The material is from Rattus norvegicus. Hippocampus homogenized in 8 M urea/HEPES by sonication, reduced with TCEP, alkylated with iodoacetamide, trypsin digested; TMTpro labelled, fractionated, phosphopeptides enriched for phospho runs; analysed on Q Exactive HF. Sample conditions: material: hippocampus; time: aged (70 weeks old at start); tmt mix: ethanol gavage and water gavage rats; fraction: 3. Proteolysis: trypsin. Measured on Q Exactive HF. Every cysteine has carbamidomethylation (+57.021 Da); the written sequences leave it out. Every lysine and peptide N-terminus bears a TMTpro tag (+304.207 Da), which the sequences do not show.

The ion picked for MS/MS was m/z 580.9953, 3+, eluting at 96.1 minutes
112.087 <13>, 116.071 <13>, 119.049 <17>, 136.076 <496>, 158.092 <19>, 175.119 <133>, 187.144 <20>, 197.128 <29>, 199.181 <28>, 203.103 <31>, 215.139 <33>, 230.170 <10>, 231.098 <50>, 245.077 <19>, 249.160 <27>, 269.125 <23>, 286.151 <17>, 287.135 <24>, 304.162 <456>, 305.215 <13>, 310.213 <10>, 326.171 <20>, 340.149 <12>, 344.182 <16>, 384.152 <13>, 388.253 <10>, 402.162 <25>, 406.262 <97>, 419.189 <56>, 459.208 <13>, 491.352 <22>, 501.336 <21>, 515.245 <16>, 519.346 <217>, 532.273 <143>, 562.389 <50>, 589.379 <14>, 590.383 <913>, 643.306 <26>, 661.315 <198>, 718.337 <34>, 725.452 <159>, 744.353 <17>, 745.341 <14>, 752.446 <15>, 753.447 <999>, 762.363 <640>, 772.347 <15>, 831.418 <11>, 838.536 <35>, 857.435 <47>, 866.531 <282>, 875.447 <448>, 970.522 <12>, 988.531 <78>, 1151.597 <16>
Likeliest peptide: TLAYIITELDER
Estimated probability: 99%
Chemical formula: C72[13C]7H130N16[15N]2O25
Share of listed intensity explained: 96%
Backbone bonds with an ion: 11 of 11
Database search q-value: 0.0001
Protein match: V-type proton ATPase subunit D (Atp6v1d, A0A8I6A161)
Position in protein: 183-194
Species: Rattus norvegicus
Observed mass: 1739.964 Da
Ions assigned: 753.447 -> b4, 590.383 -> b3, 762.363 -> y6, 136.076 -> Y immonium, 304.162 -> y2, 875.447 -> y7, 866.531 -> b5, 519.346 -> b2, 661.315 -> y5, 725.452 -> a4, 532.273 -> y4, 175.119 -> y1, 406.262 -> b1, 988.531 -> y8, 419.189 -> y3, 562.389 -> a3, 231.098 -> int TE, 857.435 -> y7-H2O, 838.536 -> a5, 215.139 -> int IT, 203.103 -> int TE-CO, 197.128 -> int IT-H2O, 643.306 -> y5-H2O, 402.162 -> y3-NH3, 287.135 -> y2-NH3, 491.352 -> a2, 501.336 -> b2-H2O, 187.144 -> int IT-CO, 326.171 -> int ITE-H2O, 245.077 -> int DE, 158.092 -> y1-NH3, 286.151 -> y2-H2O, 744.353 -> y6-H2O, 515.245 -> y4-NH3, 344.182 -> int ITE, 1151.597 -> y9, 745.341 -> y6-NH3, 305.215 -> cleaved tag, 459.208 -> int TELD, 112.087 -> R-NH3 immonium, 970.522 -> y8-H2O